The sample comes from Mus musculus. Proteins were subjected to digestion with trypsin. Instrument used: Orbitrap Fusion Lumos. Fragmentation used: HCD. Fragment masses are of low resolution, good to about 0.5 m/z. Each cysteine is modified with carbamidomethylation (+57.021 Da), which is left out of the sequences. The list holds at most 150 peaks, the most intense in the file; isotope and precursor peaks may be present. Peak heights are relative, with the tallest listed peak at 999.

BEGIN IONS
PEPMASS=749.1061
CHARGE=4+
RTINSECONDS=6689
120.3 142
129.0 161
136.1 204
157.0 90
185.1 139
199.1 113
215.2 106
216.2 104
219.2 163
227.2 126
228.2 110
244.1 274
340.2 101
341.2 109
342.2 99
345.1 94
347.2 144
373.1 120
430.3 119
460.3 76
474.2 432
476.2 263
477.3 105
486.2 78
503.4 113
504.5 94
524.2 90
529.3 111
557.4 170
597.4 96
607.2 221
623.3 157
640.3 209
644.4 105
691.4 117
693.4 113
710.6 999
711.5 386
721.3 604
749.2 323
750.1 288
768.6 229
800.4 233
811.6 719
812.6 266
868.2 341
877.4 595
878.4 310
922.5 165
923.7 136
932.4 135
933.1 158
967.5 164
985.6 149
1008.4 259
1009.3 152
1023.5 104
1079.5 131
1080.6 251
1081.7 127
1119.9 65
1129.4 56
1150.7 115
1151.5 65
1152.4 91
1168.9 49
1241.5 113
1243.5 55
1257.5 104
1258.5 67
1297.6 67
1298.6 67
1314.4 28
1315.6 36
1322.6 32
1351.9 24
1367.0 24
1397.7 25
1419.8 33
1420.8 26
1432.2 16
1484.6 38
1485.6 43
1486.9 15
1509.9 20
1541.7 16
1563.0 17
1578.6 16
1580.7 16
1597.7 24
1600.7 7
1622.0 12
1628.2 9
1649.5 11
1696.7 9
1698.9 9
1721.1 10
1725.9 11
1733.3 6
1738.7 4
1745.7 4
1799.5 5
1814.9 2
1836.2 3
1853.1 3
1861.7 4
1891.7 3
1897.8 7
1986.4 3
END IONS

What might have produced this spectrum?
SKDVVDYSEENFAIVFAAMGVNMETAR
Reliability: confident

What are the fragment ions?
imm(Y)	136.1
y1-H2O	157.0
b2-NH3	199.1
y3	347.2
b4	430.3
y4	476.2
y4 isotope	477.3
b5	529.3
y5	607.2
b6	644.4
y6	721.3
y8	877.4
y8 isotope	878.4
b16^2	922.5
y9	1008.4
y9 isotope	1009.3
b9	1023.5
y10	1079.5
y11	1150.7
y11 isotope	1151.5
b10	1152.4
y12	1297.6
y12 isotope	1298.6
b13	1484.6
b13 isotope	1485.6
y14	1509.9
b14	1597.7
b15	1696.7

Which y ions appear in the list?
y3, y4, y5, y6, y8, y9, y10, y11, y12 and y14.